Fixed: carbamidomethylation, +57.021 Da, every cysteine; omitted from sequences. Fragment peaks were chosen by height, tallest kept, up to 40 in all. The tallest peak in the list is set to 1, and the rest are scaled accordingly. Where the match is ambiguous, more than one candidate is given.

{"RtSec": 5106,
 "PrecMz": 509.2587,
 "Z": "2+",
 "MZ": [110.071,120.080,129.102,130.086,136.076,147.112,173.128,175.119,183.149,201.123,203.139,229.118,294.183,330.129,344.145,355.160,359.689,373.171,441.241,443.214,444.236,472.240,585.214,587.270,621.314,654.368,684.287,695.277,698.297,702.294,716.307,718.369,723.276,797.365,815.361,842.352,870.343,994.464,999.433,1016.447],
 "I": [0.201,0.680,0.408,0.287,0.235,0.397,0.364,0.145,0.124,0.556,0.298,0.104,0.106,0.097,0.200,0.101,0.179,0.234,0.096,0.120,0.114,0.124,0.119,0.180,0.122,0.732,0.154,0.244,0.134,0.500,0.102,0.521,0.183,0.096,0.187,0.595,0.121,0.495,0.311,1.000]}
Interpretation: VGSEVDDLLA (0.99)
Modifications: none
Calculated mass: 1016.5026 Da
Precursor mass error: +0.2 ppm
Explained intensity: 19%
Labelled peaks:
203.14 y2+
373.17 b4+
472.24 b5+
587.27 b6+
702.29 b7+
355.16 b4-H2O+
684.29 b7-H2O+
797.37 b8-H2O+
129.10 a2+

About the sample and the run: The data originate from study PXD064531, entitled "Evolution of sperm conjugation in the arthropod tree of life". The sample: organism: Cuerna striata; material: spermatostyles (pooled from several males); extract: SDS-PAGE gel slice, in-gel tryptic digest; fraction: gel slice 2. The peptides result from digestion with trypsin. What were the spectra measured on? Orbitrap Fusion Lumos.